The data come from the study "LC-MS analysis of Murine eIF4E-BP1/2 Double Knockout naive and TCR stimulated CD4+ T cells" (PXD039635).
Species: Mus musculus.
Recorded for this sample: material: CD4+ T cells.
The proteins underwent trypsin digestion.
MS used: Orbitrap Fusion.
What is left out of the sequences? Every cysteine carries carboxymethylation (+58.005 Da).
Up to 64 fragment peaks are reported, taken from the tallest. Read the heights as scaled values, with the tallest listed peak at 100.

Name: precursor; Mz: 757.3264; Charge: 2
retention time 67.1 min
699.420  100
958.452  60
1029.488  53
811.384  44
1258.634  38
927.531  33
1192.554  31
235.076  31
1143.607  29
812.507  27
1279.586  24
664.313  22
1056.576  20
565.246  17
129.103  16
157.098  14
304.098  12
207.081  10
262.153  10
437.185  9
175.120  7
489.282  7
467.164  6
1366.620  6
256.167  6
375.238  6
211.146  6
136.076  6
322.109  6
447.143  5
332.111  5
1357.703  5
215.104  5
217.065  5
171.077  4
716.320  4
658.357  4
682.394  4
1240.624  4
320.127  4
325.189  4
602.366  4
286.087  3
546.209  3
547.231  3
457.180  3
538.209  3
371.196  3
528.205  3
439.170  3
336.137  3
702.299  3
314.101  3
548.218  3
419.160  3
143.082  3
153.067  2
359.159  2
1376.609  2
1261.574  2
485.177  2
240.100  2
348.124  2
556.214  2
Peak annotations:
mz,ion
175.120,y1 +R
336.137,y2 +C
437.185,y3 +T
565.246,y4 +Q
664.313,y5 +V
811.384,y6 +F
958.452,y7 +F
1029.488,y8 +A
1192.554,y9 +Y
1279.586,y10 +S
1366.620,y11 +S
235.076,b2 +M(+15.99)S
322.109,b3 +S
485.177,b4 +Y
556.214,b5 +A
547.231,y4-H2O
548.218,y4-NH3
1261.574,y10-H2O
171.077,b2-CH4SO
217.065,b2-H2O
304.098,b3-H2O
467.164,b4-H2O
207.081,a2
457.180,a4
136.076,immonium Y
Peptide candidates:
  M(+15.99)SSYAFFVQTCR (confidence 0.99)
PTMs: oxidation on M1
Molecular formula: C66H96N16O21S2
Theoretical neutral mass: 1512.6377 Da
Share of listed intensity explained: 48%
Precursor neutral mass: 1512.638 Da